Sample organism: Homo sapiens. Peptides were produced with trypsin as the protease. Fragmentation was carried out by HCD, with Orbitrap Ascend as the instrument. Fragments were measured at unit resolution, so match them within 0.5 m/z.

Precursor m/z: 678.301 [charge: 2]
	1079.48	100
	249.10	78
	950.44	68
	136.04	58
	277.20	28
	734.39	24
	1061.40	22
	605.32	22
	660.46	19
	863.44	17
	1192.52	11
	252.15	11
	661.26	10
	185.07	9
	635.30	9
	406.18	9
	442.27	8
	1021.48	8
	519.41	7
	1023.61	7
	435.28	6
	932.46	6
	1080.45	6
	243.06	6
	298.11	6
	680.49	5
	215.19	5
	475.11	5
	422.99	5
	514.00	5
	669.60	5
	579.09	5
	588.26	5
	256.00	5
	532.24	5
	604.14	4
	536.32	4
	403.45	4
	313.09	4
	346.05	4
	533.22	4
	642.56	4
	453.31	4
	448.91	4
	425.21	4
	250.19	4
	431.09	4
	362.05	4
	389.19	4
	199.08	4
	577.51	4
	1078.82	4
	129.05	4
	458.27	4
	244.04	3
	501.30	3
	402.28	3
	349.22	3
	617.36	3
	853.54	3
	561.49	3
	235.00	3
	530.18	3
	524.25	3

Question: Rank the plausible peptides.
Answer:
1. YLESEEYQER(+10.01)	very strong, 99%

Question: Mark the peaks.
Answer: 185.07 is y1; 442.27 is y3; 605.32 is y4; 734.39 is y5; 863.44 is y6; 950.44 is y7; 1079.48 is y8; 1192.52 is y9; 277.20 is b2; 406.18 is b3; 425.21 is y3-NH3; 932.46 is y7-H2O; 1061.40 is y8-H2O; 249.10 is a2; 1080.45 is y8 13C